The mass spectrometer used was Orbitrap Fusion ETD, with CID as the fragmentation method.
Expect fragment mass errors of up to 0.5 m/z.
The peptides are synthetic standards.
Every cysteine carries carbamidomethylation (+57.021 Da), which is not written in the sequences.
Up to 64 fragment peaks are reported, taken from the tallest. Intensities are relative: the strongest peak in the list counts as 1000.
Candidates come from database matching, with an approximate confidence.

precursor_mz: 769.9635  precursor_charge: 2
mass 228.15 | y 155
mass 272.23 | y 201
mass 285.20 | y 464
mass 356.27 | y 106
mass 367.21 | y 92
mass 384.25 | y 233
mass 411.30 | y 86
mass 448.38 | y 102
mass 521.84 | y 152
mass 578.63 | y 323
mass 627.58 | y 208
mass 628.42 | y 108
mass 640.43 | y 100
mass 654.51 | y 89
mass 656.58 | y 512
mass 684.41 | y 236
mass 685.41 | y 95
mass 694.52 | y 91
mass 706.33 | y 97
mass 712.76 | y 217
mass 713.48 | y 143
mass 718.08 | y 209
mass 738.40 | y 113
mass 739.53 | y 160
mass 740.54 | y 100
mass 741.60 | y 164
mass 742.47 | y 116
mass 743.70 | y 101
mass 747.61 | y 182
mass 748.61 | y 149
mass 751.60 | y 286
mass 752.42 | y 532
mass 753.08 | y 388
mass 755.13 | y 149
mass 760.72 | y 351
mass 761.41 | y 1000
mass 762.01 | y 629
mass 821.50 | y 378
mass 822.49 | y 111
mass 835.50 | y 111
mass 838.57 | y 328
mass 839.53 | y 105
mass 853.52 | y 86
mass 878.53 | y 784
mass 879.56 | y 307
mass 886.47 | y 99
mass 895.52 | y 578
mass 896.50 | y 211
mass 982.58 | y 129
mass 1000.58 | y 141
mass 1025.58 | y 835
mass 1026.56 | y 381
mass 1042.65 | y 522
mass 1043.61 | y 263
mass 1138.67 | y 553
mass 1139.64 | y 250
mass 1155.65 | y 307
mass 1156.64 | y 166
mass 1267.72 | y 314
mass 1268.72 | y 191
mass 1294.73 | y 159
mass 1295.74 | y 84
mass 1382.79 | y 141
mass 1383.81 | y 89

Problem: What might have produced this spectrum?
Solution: NLGVIFGPSLIRPR
Confidence: 0.99

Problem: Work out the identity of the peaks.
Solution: 228.15 is b2 | 272.23 is y2 | 285.20 is b3 | 356.27 is a4 | 367.21 is b4-17 | 384.25 is b4 | 411.30 is y3-17 | 448.38 is y8^2 | 521.84 is y9^2 | 578.63 is y10^2 | 654.51 is y5 | 656.58 is y12^2 | 684.41 is b7-17 | 685.41 is b7-17 M+1 | 741.60 is y6 | 761.41 is p-18^2 | 821.50 is y7-17 | 822.49 is y7-17 M+1 | 838.57 is y7 | 839.53 is y7 M+1 | 878.53 is y8-17 | 879.56 is y8-17 M+1 | 895.52 is y8 | 896.50 is y8 M+1 | 1025.58 is y9-17 | 1026.56 is y9-17 M+1 | 1042.65 is y9 | 1043.61 is y9 M+1 | 1138.67 is y10-17 | 1139.64 is y10-17 M+1 | 1155.65 is y10 | 1156.64 is y10 M+1 | 1267.72 is b12 | 1268.72 is b12 M+1

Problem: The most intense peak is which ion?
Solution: That peak, m/z 761.41, is p-18^2: the whole peptide after loss of water.

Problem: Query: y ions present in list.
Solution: y2, y5, y6, y7, y8, y9, y10 and y12.